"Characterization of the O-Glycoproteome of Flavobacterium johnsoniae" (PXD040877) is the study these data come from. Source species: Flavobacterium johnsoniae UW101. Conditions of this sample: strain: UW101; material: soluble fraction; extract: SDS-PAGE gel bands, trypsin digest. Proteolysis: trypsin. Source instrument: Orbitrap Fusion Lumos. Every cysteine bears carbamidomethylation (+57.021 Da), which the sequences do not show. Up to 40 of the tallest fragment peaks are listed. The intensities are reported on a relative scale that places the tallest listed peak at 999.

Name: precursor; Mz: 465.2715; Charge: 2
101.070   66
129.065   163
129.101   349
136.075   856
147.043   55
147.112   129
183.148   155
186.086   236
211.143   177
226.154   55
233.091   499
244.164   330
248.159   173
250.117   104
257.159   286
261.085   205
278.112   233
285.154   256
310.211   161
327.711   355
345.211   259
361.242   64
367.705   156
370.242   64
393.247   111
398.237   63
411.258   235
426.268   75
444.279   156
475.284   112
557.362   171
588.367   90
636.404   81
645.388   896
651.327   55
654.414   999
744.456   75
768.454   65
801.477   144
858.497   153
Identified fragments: y1 147.112 | y2 248.159 | y3 361.242 | y4 475.284 | y5 588.367 | y6 645.388 | y7 744.456 | y8 801.477 | y9 858.497 | b2 129.065 | b3 186.086 | b4 285.154 | y1-H2O 129.101 | a2 101.070 | a4 257.159 | int(GLNI) 398.237
Sequences that fit:
1. AGGVGLNITK - 99%
Modified residues: none
Monoisotopic mass: 928.5342 Da
Precursor mass error: -6.2 ppm
Intensity explained: 37%
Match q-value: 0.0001
Taxon: Flavobacterium johnsoniae
Precursor neutral mass: 928.528 Da